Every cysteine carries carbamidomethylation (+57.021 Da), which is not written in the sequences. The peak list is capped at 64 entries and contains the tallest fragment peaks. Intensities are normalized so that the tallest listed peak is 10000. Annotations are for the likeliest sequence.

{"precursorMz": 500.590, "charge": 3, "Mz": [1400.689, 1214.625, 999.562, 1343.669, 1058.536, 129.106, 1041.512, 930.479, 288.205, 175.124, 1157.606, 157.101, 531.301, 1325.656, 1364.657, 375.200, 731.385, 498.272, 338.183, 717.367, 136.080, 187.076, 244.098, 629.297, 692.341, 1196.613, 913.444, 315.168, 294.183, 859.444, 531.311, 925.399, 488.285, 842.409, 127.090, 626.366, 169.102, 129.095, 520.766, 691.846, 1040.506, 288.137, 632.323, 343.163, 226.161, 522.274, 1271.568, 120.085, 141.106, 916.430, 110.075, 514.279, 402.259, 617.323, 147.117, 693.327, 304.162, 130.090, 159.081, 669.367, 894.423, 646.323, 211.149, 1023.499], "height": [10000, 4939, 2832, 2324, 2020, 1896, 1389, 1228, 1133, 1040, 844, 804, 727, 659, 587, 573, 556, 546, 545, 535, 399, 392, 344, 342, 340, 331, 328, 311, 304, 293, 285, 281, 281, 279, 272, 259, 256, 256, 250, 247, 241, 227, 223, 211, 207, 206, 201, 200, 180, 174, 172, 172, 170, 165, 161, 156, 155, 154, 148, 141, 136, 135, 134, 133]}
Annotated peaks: y(3) (402.259), y(4) (531.301), y(5) (646.323), y(7) (859.444), y(8) (930.479), y(9) (1058.536), y(10) (1157.606), y(11) (1214.625), y(12) (1343.669), y(13) (1400.689), b(4) (343.163), b(13) (1325.656), y(4)-NH3 (514.279), y(5)-NH3 (629.297), y(7)-NH3 (842.409), y(8)-NH3 (913.444), y(9)-NH3 (1041.512), y(9)-H2O^2+ (520.766), y(11)-H2O (1196.613), y(13)-H2O^2+ (691.846), y(13)-NH3^2+ (692.341), a(4) (315.168)
Ranked matches:
1) VGEGVQANVDEARR (confidence 0.99)
PTMs: none; Molecular formula: C60H102N22O23; Cleavages seen: 11 of 13; From protein: Alanine--tRNA ligase (alaS, A0A7H8UDQ4); Location: 544-557; Observed mass: 1498.748 Da; Stretches of unproven order: N8-V9, A12-R13

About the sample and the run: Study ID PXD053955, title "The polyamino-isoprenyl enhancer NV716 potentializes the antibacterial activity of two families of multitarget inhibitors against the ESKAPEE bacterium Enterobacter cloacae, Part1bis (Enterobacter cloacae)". Organism of origin: Enterobacter cloacae. Recorded for this sample: strain: ATCC 23355; material: cell lysate; extract: streptavidin enrichment of click-labelled proteins. Digestion: trypsin. What were the spectra measured on? Q Exactive Plus. Charge deconvolution was applied to those fragments whose charge was readable.